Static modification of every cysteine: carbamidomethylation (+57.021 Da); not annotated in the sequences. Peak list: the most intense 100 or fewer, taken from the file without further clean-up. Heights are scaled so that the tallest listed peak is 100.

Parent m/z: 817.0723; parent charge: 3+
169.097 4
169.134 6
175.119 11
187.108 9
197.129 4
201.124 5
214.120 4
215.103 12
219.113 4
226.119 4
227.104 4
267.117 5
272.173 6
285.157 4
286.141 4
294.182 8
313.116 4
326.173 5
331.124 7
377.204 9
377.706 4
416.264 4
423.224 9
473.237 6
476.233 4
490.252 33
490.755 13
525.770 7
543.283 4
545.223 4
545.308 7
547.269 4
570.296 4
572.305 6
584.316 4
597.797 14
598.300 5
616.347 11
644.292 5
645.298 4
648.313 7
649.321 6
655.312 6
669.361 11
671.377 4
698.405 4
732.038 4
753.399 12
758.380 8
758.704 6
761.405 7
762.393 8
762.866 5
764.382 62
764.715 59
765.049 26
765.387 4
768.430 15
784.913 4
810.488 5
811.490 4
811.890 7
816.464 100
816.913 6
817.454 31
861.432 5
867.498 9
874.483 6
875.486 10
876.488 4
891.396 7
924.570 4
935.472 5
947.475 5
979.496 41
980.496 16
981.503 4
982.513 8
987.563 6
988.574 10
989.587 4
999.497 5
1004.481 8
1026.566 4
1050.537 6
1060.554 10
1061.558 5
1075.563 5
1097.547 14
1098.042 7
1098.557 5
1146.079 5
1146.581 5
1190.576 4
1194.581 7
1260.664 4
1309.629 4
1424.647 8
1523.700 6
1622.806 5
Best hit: SAPPVEFVVVDDGSAPEHAELQR, 0.99
Modified residues: none; Precursor error: +1.2 ppm; Bonds covered: 16 of 22; Protein's organism: Myxococcus xanthus; Measured neutral mass: 2448.195 Da; Residues whose order the peaks leave open: S1-A2, P4-V5, E6-F7, G13-S14, P16-E17, L21-Q22
Identified fragments: 175.119 y1, 294.182 int. PPV, 326.173 int. PVE, 331.124 int. DGSA, 377.204 y6^2, 377.706 y6^2+i, 416.264 y3, 423.224 int. PPVE, 473.237 int. PVEF, 490.252 y8^2, 490.755 y8^2+i, 525.770 y9^2, 545.308 y4, 570.296 int. PPVEF, 597.797 y11^2, 598.300 y11^2+i, 616.347 y5, 655.312 y12^2, 669.361 int. PPVEFV, 671.377 int. PVEFVV, 732.038 y20^3, 753.399 y6, 764.382 y21^3, 764.715 y21^3+i, 765.049 y21^3+2i, 765.387 y21^3+3i, 811.890 y15^2, 861.432 y16^2, 979.496 y8, 980.496 y8+i, 981.503 y8+2i, 999.497 y18^2, 1050.537 y9, 1097.547 y20^2, 1098.042 y20^2+i, 1146.079 y21^2, 1146.581 y21^2+i, 1194.581 y11, 1309.629 y12, 1424.647 y13, 1523.700 y14, 1622.806 y15

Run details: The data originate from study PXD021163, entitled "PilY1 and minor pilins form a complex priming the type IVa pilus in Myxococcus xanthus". Taxon: Myxococcus xanthus DK 1622. Recorded for this sample: strain: DK1622 derivative. The proteins had been digested by trypsin. The instrument in this experiment was Q Exactive.